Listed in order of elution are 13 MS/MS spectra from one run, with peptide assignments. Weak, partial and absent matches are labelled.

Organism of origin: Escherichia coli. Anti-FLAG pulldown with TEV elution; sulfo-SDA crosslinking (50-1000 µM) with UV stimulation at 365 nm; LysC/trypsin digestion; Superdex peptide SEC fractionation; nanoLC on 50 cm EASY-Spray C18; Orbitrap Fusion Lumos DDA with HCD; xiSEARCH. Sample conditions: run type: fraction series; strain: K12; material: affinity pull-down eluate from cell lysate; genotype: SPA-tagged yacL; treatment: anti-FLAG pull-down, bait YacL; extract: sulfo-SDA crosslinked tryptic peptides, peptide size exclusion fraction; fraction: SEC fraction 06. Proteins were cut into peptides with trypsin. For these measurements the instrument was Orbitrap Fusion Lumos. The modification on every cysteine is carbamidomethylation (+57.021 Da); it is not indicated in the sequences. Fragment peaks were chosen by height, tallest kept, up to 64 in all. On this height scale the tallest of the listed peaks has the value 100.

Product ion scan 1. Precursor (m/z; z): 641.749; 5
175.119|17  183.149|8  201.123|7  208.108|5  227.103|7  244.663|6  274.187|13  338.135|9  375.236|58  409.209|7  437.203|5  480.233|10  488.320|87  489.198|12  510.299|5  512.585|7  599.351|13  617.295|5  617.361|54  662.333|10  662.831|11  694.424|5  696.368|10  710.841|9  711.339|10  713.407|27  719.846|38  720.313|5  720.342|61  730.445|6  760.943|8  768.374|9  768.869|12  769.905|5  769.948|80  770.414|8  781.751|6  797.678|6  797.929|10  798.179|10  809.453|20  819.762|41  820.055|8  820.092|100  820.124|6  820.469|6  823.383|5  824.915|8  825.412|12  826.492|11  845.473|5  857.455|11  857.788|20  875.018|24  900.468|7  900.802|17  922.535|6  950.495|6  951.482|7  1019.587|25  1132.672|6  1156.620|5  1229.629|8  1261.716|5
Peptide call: QPEVKEEKPEFDPILLRPVDDLELTVR - good
Explained intensity: 62%
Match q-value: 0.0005
Organism: Escherichia coli
Order taken from the database: Q1-D12, L16-R17, P18-D20
What each peak is:
y4: 488.320
y13^2+: 769.948
b12-NH3^2+: 720.342
y3: 375.236
y5: 617.361
b12-H2O^2+: 719.846
y12^2+: 713.407
y15^2+: 875.018
y1: 175.119
y5-H2O: 599.351
y2: 274.187
b14-NH3^2+: 825.412
internal PEFD: 489.198
b13-NH3^2+: 768.869
b11-NH3^2+: 662.831
y14^2+: 826.492
b11-H2O^2+: 662.333
b13-H2O^2+: 768.374
b3-NH3: 338.135
y13-H2O^2+: 760.943
b14-H2O^2+: 824.915
b21-NH3^2+: 1229.629
b8-NH3: 951.482
internal PE: 227.103
internal TV: 201.123
b8-H2O: 950.495
y4^2+: 244.663
y6: 730.445
b7-NH3: 823.383
b4-NH3: 437.203
y10: 1156.620
y7: 845.473
b2-H2O: 208.108

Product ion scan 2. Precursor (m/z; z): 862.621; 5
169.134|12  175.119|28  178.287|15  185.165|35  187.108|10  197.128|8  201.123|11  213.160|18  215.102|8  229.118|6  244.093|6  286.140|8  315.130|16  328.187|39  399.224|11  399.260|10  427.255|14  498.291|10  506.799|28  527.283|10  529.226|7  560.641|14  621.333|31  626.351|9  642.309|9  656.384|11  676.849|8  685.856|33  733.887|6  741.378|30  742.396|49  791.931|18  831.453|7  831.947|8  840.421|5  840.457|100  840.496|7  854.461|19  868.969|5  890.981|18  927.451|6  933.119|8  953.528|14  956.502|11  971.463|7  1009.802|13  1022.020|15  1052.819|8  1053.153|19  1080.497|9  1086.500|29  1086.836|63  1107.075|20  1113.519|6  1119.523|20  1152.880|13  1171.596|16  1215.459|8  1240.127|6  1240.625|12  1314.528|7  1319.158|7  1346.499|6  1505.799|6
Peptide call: LVDVAQDLVVTEDDCGTHEGIMMTPVIEGGDVKEPLRDR - firm
Explained intensity: 88%
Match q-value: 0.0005
Organism: Escherichia coli
Order taken from the database: L1-V2, G16-T17, G20-I21, G29-D31, V32-E34, P35-D38
What each peak is:
y15^2+: 840.457
y29^3+ isotope: 1086.836
y13^2+: 742.396
b3: 328.187
a2: 185.165
y12^2+: 685.856
y11^2+: 621.333
b7: 741.378
y29^3+: 1086.500
y8^2+: 506.799
y1: 175.119
y30^3+: 1119.523
y20^2+: 1107.075
b8: 854.461
y28^3+ isotope: 1053.153
b2: 213.160
y14^2+: 791.931
y16^2+: 890.981
y21^2+: 1171.596
internal AQD: 315.130
y18^2+: 1022.020
b4: 427.255
y15^3+: 560.641
b9: 953.528
y27^3+: 1009.802
y22^2+ isotope: 1240.625
internal PV-CO: 169.134
internal VT: 201.123
y5: 656.384
y17^2+: 956.502
internal VIEG: 399.224
internal VD-CO: 187.108
a4: 399.260
b5: 498.291
b6: 626.351
y15-NH3^2+: 831.947
y28^3+: 1052.819
internal VD: 215.102
y25^3+: 933.119
internal DVA: 286.140
y12-H2O^2+: 676.849
internal PV: 197.128
y26^3+: 971.463
y15-H2O^2+: 831.453
y24^2+: 1319.158
y22^2+: 1240.127
internal QD: 244.093
y13-NH3^2+: 733.887
internal DL: 229.118

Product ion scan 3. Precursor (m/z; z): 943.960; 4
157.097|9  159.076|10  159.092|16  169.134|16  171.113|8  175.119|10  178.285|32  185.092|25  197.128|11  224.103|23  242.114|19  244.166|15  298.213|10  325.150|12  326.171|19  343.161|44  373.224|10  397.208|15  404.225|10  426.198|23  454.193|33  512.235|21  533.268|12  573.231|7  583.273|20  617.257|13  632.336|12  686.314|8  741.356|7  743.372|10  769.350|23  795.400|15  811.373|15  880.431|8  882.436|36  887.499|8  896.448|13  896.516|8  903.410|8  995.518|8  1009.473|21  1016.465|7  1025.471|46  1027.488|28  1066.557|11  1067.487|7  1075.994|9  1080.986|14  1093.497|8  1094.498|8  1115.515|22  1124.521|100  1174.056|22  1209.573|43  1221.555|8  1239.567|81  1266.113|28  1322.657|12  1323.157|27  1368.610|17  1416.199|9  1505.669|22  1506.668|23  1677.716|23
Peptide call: ASTTPVEADAWLIAVPTPFKGDHEPDMTYVESAAR - firm
Explained intensity: 69%
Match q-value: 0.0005
Organism: Escherichia coli
Order taken from the database: A1-S2, T3-W11, P18-F19, G21-D22, P25-D26, S32-A34
What each peak is:
y20^2+: 1124.521
y11: 1239.567
y18^2+: 1025.471
b4-H2O: 343.161
y22^2+: 1209.573
y9: 1027.488
y23^2+: 1266.113
y24^2+ isotope: 1323.157
y13 isotope: 1506.668
y15: 1677.716
y13: 1505.669
y20-H2O^2+: 1115.515
y21^2+: 1174.056
internal PVEAD: 512.235
y9-H2O: 1009.473
internal PVEADA: 583.273
internal PVE: 326.171
b3-H2O: 242.114
y12: 1368.610
immonium W: 159.092
internal PV-CO: 169.134
internal PVEA: 397.208
y7: 795.400
y8: 896.448
y24^2+: 1322.657
y6: 632.336
y5: 533.268
internal PV: 197.128
internal LIA: 298.213
internal PFK: 373.224
y4: 404.225
y1: 175.119
b2: 159.076
y19^2+: 1075.994
y16^2+: 903.410
internal AV: 171.113
y11-H2O: 1221.555
y19-NH3^2+: 1067.487
y18-H2O^2+: 1016.465

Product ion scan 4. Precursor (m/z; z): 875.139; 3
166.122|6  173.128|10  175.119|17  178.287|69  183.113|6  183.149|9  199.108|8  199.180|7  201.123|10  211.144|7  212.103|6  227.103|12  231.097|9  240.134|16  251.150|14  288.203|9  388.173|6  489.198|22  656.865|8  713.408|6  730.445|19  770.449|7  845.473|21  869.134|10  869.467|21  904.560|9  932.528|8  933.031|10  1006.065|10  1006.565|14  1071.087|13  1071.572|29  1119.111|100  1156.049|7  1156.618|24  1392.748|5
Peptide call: EEKPEFDPILLRPVDDLELTVR - good
Explained intensity: 64%
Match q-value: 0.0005
Organism: Escherichia coli
Order taken from the database: E1-K3, P4-E5, D7-L10, P13-D15, L17-V21
What each peak is:
y19^2+: 1119.111
y10: 1156.618
internal PEFD: 489.198
y7: 845.473
precursor-NH3^3+: 869.467
y6: 730.445
y1: 175.119
y17^2+ isotope: 1006.565
internal PE: 227.103
internal TV: 201.123
precursor-H2O^3+: 869.134
internal TV-CO: 173.128
y17^2+: 1006.065
y16^2+ isotope: 933.031
internal PI-CO: 183.149
a2: 231.097
internal PE-CO: 199.108
y11^2+: 656.865
y16^2+: 932.528
internal PI: 211.144
y12^2+: 713.408
internal TV-H2O: 183.113

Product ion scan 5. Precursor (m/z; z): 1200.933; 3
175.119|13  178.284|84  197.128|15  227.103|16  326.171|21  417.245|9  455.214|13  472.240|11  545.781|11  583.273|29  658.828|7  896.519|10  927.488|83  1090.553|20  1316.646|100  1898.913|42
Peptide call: GGVNVAAGTGISNYINTIPVEEQPEYPGNLELER - tentative
What each peak is:
y11: 1316.646
y8: 927.488
y16: 1898.913
internal PVEEQ: 583.273
internal PVE: 326.171
y9: 1090.553
internal PE: 227.103
internal PV: 197.128
y1: 175.119
internal PVEE: 455.214
y9^2+: 545.781
y3: 417.245
y11^2+: 658.828

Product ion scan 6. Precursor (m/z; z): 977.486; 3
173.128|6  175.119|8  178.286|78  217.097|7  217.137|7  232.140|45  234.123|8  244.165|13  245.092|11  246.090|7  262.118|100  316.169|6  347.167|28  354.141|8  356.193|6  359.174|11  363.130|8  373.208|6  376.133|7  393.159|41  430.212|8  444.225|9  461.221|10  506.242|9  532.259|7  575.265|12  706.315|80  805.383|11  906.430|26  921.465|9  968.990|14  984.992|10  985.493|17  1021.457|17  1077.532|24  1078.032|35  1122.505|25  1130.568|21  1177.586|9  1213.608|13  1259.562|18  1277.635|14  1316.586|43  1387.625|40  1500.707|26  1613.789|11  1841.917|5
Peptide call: FNMLASIGQGAGGLLLAGHTDTVPFDDGR - firm
Explained intensity: 74%
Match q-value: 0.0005
Organism: Escherichia coli
Order taken from the database: F1-N2, S6-I7, G8-Q9, G10-L14, P24-D26
What each peak is:
b2: 262.118
y6: 706.315
y2: 232.140
y12: 1316.586
b3: 393.159
y13: 1387.625
y22^2+ isotope: 1078.032
y3: 347.167
y14: 1500.707
y8: 906.430
y10: 1122.505
y22^2+: 1077.532
y11: 1259.562
y9: 1021.457
y20^2+ isotope: 985.493
internal NML: 359.174
y15: 1613.789
y7: 805.383
b2-NH3: 245.092
y20^2+: 984.992
y24^2+: 1177.586
b4: 506.242
y1: 175.119
internal NMLA: 430.212
a2: 234.123
internal HTD: 354.141
b3-NH3: 376.133
internal NM: 246.090
internal MLA: 316.169
internal IGQG: 356.193

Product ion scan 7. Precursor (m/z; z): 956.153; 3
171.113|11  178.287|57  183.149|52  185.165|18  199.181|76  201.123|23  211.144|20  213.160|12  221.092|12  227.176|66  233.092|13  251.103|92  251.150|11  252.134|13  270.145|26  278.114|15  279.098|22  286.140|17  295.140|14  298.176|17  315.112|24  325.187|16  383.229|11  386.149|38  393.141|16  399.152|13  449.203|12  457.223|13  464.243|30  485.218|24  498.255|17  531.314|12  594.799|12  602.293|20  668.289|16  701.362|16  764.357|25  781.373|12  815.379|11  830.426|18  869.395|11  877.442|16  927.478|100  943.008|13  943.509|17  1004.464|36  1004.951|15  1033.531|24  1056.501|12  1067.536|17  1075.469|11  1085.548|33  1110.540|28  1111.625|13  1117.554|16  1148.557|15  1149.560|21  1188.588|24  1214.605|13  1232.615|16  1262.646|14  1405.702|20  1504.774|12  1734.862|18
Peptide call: VIPYAGNVVTSDIAYAFGTPPSDAEAIK - tentative
What each peak is:
y9: 927.478
y11: 1085.548
y9^2+: 464.243
y24-H2O^2+: 1188.588
internal PYAGNV: 602.293
y8: 830.426
a2: 185.165
y11-H2O: 1067.536
y12: 1232.615
y12-H2O: 1214.605
y5: 531.314
b2: 213.160

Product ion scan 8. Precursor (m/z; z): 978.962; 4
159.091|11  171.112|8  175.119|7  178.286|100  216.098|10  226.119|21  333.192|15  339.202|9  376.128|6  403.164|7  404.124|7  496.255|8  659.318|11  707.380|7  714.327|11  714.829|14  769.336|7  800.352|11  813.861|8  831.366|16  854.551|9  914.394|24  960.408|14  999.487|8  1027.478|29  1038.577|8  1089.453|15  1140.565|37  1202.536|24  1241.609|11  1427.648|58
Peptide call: GVDDRDAANLLTNCEIVVDSSQLPQLEEGDYYWK - good
Explained intensity: 72%
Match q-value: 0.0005
Organism: Escherichia coli
Order taken from the database: G1-A8, N13-L23, P24-Q25, G29-D30, W33-K34
What each peak is:
y11: 1427.648
b11: 1140.565
b10: 1027.478
b9: 914.394
y9: 1202.536
internal PQ: 226.119
y6: 831.366
y2: 333.192
y8: 1089.453
y7: 960.408
y11^2+ isotope: 714.829
y11^2+: 714.327
b12: 1241.609
y4: 659.318
b8: 800.352
immonium W: 159.091
internal TN: 216.098
internal QLP: 339.202
b15-H2O^2+: 813.861
y3: 496.255
a10: 999.487
internal CEI: 403.164
internal NCE: 404.124
internal TNC: 376.128

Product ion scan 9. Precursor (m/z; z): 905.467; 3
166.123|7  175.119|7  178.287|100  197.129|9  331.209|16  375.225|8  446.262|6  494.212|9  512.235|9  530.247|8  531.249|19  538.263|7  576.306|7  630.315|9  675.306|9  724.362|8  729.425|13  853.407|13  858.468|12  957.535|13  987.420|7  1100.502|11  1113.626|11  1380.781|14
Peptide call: FSPGYMAMAHQLPVAGVVEAVIDGVR - good
Explained intensity: 26%
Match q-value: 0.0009
Organism: Escherichia coli
Order taken from the database: F1-L12, P13-A15, G16-V17, A20-D23, G24-V25
What each peak is:
y3: 331.209
y14: 1380.781
y7: 729.425
y9: 957.535
y8: 858.468
y11: 1113.626
y1: 175.119

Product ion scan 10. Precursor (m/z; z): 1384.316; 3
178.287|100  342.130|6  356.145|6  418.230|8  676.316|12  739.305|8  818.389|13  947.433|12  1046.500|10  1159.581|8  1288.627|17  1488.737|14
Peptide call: EELPLPEDVNAEAVSPEEWQAEAETVEIVEAAEEEAAK - tentative
What each peak is:
y12: 1288.627
y14: 1488.737
y8: 818.389
y9: 947.433
y6: 676.316
y10: 1046.500
y11: 1159.581
y4: 418.230
internal PED: 342.130
internal PEE: 356.145

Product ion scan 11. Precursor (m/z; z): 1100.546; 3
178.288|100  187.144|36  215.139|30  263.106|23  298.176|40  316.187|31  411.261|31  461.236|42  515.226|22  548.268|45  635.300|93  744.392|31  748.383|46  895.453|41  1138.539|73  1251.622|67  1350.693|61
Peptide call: TLTIWEAQFGDFANGAQVVIDQFISSGEQK - good
Explained intensity: 85%
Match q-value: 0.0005
Organism: Escherichia coli
Order taken from the database: T1-L2, I4-E6, A7-V18, D21-Q22, G27-K30
What each peak is:
y6: 635.300
y10: 1138.539
y11: 1251.622
y12: 1350.693
y7: 748.383
y5: 548.268
y4: 461.236
y8: 895.453
b3-H2O: 298.176
a2: 187.144
b3: 316.187
b4-H2O: 411.261
b6: 744.392
b2: 215.139
internal WEAQ: 515.226

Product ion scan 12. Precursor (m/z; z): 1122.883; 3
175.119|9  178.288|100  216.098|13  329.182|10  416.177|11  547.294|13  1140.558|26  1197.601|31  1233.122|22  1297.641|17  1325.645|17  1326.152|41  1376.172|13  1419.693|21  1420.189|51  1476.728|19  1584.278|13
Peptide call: AESGALSTGEAIGTGMSILVMVVQSWEDESRR - tentative
What each peak is:
y26^2+ isotope: 1420.189
y24^2+ isotope: 1326.152
y20^2+: 1140.558
y26^2+: 1419.693
y24^2+: 1325.645
y4: 547.294
y25^2+: 1376.172
internal SGA: 216.098
b5: 416.177
internal SGAL: 329.182
y1: 175.119

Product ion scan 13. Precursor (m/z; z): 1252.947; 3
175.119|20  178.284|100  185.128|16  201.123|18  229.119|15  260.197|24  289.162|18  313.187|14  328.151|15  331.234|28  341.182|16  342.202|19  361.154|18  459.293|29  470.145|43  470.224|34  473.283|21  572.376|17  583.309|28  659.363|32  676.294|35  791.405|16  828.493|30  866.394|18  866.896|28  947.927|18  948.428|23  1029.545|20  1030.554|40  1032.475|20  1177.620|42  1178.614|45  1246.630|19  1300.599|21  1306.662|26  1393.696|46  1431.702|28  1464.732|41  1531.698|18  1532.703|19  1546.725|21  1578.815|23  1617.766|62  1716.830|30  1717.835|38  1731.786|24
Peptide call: SLCAFGGLDAVTHAMEAYVSVLASEFSDGQALQALK - good
Explained intensity: 44%
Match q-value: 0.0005
Organism: Escherichia coli
Order taken from the database: S1-L2, A4-M15, E16-A17, V19-L22, S27-D28, G29-A31, L35-K36
What each peak is:
y13: 1393.696
y11 isotope: 1178.614
y11: 1177.620
y14: 1464.732
y10: 1030.554
y8: 828.493
y4: 459.293
b17^2+ isotope: 866.896
y3: 331.234
y12: 1306.662
b17: 1731.786
y2: 260.197
b18^2+ isotope: 948.428
b15 isotope: 1532.703
b2: 201.123
b17^2+: 866.394
b15: 1531.698
b3: 361.154
b18^2+: 947.927
y5: 572.376
internal QAL: 313.187